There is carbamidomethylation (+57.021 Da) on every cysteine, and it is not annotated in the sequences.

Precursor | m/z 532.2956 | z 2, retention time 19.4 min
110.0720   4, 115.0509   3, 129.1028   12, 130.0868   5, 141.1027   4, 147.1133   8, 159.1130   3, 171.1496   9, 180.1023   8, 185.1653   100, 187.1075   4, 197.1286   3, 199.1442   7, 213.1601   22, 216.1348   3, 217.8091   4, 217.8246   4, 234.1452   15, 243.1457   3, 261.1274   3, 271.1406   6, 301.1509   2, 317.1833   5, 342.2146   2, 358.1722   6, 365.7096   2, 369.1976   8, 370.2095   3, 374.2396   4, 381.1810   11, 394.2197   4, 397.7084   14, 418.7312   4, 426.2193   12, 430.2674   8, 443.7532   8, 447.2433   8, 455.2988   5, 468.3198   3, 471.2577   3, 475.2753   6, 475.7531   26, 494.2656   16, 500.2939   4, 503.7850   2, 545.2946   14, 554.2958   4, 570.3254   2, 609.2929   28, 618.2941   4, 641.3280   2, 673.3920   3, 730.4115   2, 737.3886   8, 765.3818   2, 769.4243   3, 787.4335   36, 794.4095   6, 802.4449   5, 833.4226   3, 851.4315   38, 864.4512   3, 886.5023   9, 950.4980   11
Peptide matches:
1. IVK[GG]DLM[Oxidation]SK: confident, 99%
Formula: C45H82N12O15S | Precursor error: +2.2 ppm | Share of listed intensity explained: 73% | Bond coverage: 7 of 7 | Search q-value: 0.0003 | Protein: Phosphoglycerate kinase 1 (PGK1, P00558) | Protein positions: 265-272 | Measured neutral mass: 1062.577 Da | Residues the ladder does not order: none
Peaks accounted for:
110.0720   4 unassigned, 115.0509   3 unassigned, 129.1028   12 y1-H2O+, 130.0868   5 y1-NH3+, 141.1027   4 unassigned, 147.1133   8 y1+, 159.1130   3 unassigned, 171.1496   9 unassigned, 180.1023   8 unassigned, 185.1653   100 a2+, 187.1075   4 unassigned, 197.1286   3 unassigned, 199.1442   7 unassigned, 213.1601   22 b2+, 216.1348   3 y2-H2O+, 217.8091   4 unassigned, 217.8246   4 unassigned, 234.1452   15 y2+, 243.1457   3 unassigned, 261.1274   3 LM[Oxidation] internal, 271.1406   6 unassigned, 301.1509   2 unassigned, 317.1833   5 y3-CH4SO+, 342.2146   2 VK[GG] internal, 358.1722   6 K[GG]D internal, 365.7096   2 unassigned, 369.1976   8 unassigned, 370.2095   3 unassigned, 374.2396   4 unassigned, 381.1810   11 y3+, 394.2197   4 y6-CH4SO++, 397.7084   14 unassigned, 418.7312   4 unassigned, 426.2193   12 y6++, 430.2674   8 y4-CH4SO+, 443.7532   8 y7-CH4SO++, 447.2433   8 unassigned, 455.2988   5 b3+, 468.3198   3 unassigned, 471.2577   3 K[GG]DL internal, 475.2753   6 unassigned, 475.7531   26 y7++, 494.2656   16 y4+, 500.2939   4 parent-CH4SO++, 503.7850   2 unassigned, 545.2946   14 y5-CH4SO+, 554.2958   4 unassigned, 570.3254   2 b4+, 609.2929   28 y5+, 618.2941   4 K[GG]DLM[Oxidation] internal, 641.3280   2 unassigned, 673.3920   3 unassigned, 730.4115   2 unassigned, 737.3886   8 unassigned, 765.3818   2 unassigned, 769.4243   3 unassigned, 787.4335   36 y6-CH4SO+, 794.4095   6 unassigned, 802.4449   5 unassigned, 833.4226   3 y6-H2O+, 851.4315   38 y6+, 864.4512   3 unassigned, 886.5023   9 y7-CH4SO+, 950.4980   11 y7+

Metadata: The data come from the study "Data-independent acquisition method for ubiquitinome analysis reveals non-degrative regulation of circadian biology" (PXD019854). Sample origin: Homo sapiens. Experimental condition: strain: U2OS; material: cells; treatment: MG132 (proteasome inhibitor); dose: 10 µM; time: 4 h; medium: DMEM with 10% fetal bovine serum; extract: diGly (K-ε-GG) antibody enrichment; fraction: pool P2. The protease here was trypsin. The mass spectrometer used was Q Exactive, with HCD as the fragmentation method.